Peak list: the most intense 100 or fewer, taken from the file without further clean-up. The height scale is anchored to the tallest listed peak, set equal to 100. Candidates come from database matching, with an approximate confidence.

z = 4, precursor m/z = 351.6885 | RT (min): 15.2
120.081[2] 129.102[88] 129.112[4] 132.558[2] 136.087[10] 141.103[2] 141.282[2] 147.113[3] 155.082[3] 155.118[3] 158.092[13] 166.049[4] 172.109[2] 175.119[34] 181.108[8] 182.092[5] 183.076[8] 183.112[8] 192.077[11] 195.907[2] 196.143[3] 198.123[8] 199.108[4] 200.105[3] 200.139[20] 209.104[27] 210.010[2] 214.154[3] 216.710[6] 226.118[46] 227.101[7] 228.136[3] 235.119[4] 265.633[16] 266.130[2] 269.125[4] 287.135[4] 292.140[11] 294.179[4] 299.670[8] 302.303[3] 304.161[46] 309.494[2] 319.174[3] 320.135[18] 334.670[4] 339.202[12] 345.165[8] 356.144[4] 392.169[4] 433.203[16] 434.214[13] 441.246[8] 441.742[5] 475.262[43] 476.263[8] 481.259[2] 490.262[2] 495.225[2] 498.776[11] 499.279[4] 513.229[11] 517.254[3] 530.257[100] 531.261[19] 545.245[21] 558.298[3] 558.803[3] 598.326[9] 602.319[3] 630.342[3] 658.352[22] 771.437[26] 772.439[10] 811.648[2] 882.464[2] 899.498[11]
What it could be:
1. AQAHPQLKPEER | 99%
Modifications: none
Elemental formula: C60H98N20O19
Monoisotopic mass: 1402.7317 Da
Mass error: -4.8 ppm
Explained intensity: 61%
Cleavages seen: 9 of 11
Protein: TRPM8 channel-associated factor 2 (Tcaf2, Q921K8)
Position in protein: 797-808
Neutral mass: 1402.725 Da
Order taken from the database: A1-Q2, A3-H4
Ion assignments: y4 = 530.257, int PQ = 226.118, y2 = 304.161, y1 = 175.119, int AH = 209.104, y6 = 771.437, y5 = 658.352, y4 13C = 531.261, y4 2+ = 265.633, y3 = 433.203, int QAHP = 434.214, y1-NH3 = 158.092, int PQL = 339.202, y8 2+ = 498.776, y4-NH3 = 513.229, y7 = 899.498, y6 13C = 772.439, y7-H2O 2+ = 441.246, int AH-CO = 181.108, b2-NH3 = 183.076, int HPQL = 476.263, int PQ-CO = 198.123, int PE = 227.101, b2-H2O = 182.092, y7-NH3 2+ = 441.742, immonium R = 129.112, y8 2+ 13C = 499.279, int HP = 235.119, y2-NH3 = 287.135, int PEE = 356.144, int PE-CO = 199.108, y9-H2O 2+ = 558.298, y9-H2O 2+ 13C = 558.803, b2 = 200.105, y7-NH3 = 882.464, y8-NH3 2+ = 490.262, a2 = 172.109

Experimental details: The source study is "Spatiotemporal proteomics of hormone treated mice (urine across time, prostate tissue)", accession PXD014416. The sample comes from Mus musculus. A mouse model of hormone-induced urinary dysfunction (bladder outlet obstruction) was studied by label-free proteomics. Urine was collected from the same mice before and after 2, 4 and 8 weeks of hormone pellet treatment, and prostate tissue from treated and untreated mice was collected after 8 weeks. The enzyme used for digestion was trypsin. Run on Q Exactive, fragmented with HCD.